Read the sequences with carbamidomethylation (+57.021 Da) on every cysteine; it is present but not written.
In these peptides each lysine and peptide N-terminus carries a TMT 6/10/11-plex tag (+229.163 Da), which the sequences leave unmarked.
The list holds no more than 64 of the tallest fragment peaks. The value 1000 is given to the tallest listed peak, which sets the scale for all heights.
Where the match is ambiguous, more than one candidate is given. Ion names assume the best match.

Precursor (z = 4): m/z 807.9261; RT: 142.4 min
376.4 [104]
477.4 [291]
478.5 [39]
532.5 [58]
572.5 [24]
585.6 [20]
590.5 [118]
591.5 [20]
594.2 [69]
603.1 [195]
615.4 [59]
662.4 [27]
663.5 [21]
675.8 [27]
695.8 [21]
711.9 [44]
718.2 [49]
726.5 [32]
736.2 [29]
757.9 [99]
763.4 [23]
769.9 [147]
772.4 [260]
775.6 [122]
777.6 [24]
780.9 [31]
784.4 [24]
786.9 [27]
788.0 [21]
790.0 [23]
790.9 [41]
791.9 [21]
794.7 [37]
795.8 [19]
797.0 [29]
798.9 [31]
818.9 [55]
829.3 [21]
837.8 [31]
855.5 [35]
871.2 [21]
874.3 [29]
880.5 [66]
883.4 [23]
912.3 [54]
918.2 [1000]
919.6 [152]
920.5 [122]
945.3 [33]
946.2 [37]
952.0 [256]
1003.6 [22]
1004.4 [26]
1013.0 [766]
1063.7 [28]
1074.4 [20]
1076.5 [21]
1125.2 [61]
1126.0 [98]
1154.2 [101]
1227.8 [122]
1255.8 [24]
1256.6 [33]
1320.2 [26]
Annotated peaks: {"376.4": "y1+ +K", "477.4": "y2+ +T", "590.5": "y3+ +L", "775.6": "y5+ +GQ", "603.1": "y9++", "1063.7": "b5+", "532.5": "b5++", "662.4": "b7++ +PY", "726.5": "b8++ +Q", "855.5": "b10++ +EE", "1013.0": "b12++ +EW", "1126.0": "b14++ +PQ", "1154.2": "b15++ +G", "1227.8": "b16++ +F", "572.5": "y3-H2O+", "478.5": "y2+ iso1"}
Shortlist:
1. TYPKDPYQEEEWPQGFGQLTK (prob. 99%)
Modified residues: only the fixed ones
Monoisotopic mass: 3227.6748 Da
Precursor error: +0.2 ppm
Intensity explained: 39%
Backbone bonds with an ion: 11 of 20
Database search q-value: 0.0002
Taxon: Homo sapiens
Order taken from the database: T1-D5, P6-Y7, E11-W12, P13-Q14, G17-Q18

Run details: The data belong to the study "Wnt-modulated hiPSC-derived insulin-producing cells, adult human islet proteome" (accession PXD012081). The sample under study is from Homo sapiens. Peptides were produced with trypsin as the protease. Tandem mass spectra were obtained on Orbitrap Fusion by means of CID fragmentation. Fragments were measured at unit resolution, so match them within 0.5 m/z.